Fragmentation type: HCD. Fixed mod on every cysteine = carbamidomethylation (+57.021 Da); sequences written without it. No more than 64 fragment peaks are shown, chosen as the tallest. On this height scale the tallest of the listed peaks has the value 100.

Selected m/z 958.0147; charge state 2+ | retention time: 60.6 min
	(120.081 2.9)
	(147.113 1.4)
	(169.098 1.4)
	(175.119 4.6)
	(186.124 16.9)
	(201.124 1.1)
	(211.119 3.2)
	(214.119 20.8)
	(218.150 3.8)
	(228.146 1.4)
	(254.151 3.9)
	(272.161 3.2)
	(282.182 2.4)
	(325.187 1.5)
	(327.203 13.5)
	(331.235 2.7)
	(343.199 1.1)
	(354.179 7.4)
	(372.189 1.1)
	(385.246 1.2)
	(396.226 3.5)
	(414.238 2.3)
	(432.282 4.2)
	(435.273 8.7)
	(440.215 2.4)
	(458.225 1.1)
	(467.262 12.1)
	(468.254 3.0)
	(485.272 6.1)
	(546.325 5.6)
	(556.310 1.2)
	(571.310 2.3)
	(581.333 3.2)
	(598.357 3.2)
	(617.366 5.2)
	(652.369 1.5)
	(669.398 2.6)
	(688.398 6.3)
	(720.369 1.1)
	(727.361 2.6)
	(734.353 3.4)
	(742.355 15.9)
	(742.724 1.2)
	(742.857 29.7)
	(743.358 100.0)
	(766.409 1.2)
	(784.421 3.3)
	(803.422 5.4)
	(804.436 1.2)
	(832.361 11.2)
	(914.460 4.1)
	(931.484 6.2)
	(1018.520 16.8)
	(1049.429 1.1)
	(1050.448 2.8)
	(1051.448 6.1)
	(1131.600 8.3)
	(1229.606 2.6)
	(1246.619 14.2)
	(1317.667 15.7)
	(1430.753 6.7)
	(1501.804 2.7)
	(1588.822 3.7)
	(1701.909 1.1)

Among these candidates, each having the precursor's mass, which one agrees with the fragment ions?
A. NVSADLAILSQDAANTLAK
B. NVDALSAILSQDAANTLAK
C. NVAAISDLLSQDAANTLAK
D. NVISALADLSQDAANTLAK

NVISALADLSQDAANTLAK, listed as D. b and y ions with a match: 15 for A, 14 for B, 15 for C and 23 for D.

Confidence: 99%
Ions assigned:
  147.11 y(1)
  186.12 a(2)
  201.12 y(2)-NH3
  214.12 b(2)
  218.15 y(2)
  254.15 internal ISA-H2O
  272.16 internal ISA
  327.20 b(3)
  331.24 y(3)
  343.20 internal SALA
  385.25 internal ISAL
  396.23 b(4)-H2O
  414.24 b(4)
  432.28 y(4)
  467.26 b(5)-H2O
  485.27 b(5)
  546.33 y(5)
  581.33 b(6)-NH3
  598.36 b(6)
  617.37 y(6)
  652.37 b(7)-NH3
  669.40 b(7)
  688.40 y(7)
  766.41 b(8)-H2O
  784.42 b(8)
  803.42 y(8)
  914.46 y(9)-NH3
  931.48 y(9)
  1018.52 y(10)
  1131.60 y(11)
  1229.61 y(12)-NH3
  1246.62 y(12)
  1317.67 y(13)
  1430.75 y(14)
  1588.82 y(16)
  1701.91 y(17)